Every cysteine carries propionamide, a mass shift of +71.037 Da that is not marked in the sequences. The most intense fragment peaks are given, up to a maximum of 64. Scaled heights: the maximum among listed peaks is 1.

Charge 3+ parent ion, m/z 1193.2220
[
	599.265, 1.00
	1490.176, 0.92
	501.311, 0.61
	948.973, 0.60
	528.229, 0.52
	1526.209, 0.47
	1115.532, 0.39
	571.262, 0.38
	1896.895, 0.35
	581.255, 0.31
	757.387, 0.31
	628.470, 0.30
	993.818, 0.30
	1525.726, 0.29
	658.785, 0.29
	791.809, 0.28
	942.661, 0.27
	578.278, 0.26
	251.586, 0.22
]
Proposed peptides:
  APETEAPASQAGTDEPEPEGTAVQVQENQDTRPK | 0.60
Observed mass: 3576.644 Da
Peak annotations:
y4	501.311
y9	1115.532
y17(2+)	948.973
y28(2+)	1490.176
y29(2+)	1525.726
b5	528.229
b6	599.265
b6-H2O	581.255

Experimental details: Sample origin: Mus musculus. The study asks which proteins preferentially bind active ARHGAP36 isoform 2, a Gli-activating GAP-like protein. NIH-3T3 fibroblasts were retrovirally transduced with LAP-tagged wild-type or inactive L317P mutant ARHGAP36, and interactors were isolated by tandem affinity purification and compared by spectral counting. Conditions of this sample: strain: NIH-3T3; material: fibroblast cells; treatment: retroviral transduction of ARHGAP36-LAP; time: 24 hours after transduction; medium: DMEM with 10% calf serum; extract: LAP tandem affinity purification (anti-GFP and S-protein beads), on-bead digest. Protein digestion was performed with trypsin.